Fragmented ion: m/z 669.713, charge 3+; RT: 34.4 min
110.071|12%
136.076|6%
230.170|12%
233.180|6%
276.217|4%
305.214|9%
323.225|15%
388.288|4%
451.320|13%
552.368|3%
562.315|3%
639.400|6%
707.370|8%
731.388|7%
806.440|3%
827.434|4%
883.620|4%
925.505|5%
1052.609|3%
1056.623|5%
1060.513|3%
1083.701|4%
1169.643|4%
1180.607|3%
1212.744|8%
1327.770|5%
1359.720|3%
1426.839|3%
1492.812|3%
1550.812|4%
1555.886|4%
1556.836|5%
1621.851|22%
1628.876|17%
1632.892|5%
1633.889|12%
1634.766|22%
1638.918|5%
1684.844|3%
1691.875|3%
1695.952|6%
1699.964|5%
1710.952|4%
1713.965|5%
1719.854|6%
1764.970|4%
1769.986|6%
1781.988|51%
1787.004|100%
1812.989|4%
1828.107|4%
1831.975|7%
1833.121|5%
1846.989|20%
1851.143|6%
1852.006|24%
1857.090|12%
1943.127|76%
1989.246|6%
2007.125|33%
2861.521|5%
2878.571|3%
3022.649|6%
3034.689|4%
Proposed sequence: [TMTpro]-M[Oxidation]EVDEAEK[TMTpro]K[TMTpro] 0.90
Theoretical neutral mass: 2006.1176 Da
Backbone bonds with an ion: 7 of 8
Protein: 26S proteasome non-ATPase regulatory subunit 1 (Psmd1, O88761)
Position in protein: 854-862
Taxon: Rattus norvegicus
Observed mass: 2006.117 Da
Order not fixed by the main ion series: A6-E7
What each peak is: 305.214: intact tag, 451.320: y1+, 731.388: b4-CH4SO+, 883.620: y2+, 1060.513: b7-CH4SO+, 1083.701: y4+, 1212.744: y5+, 1327.770: y6+, 1426.839: y7+, 1492.812: b8-CH4SO+, 1555.886: y8+, 2007.125: p+

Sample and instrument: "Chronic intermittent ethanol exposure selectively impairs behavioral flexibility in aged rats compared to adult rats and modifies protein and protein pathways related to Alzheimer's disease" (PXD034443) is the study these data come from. Taxon: Rattus norvegicus. Sample details: material: hippocampus; time: young adult (8 weeks old at start); tmt mix: ethanol gavage and water gavage rats; fraction: 21. The digesting enzyme was trypsin. Data acquired on Q Exactive HF.